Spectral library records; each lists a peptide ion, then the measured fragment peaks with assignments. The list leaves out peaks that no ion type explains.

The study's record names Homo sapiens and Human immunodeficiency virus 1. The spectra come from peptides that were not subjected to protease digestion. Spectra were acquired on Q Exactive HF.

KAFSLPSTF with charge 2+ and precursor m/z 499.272
70.065; 51 <P immonium> / 74.060; 33 <T immonium> / 84.081; 57 <K-NH3 immonium> / 86.097; 28 <L/I immonium> / 120.081; 62 <F immonium> / 166.086; 100 <y1> / 185.093; 4 <internal-PS> / 189.087; 5 <internal-ST>
200.140; 5 <b2> / 249.124; 26 <y2-H2O> / 267.134; 28 <y2> / 306.146; 4 <internal-AFS> / 330.183; 4 <b3-NH3> / 451.219; 16 <y4> / 519.330; 6 <a5> / 529.314; 12 <b5-H2O>
547.324; 44 <b5> / 713.399; 13 <b7-H2O> / 731.412; 6 <b7> / 814.447; 5 <b8-H2O>
Est. probability: 99%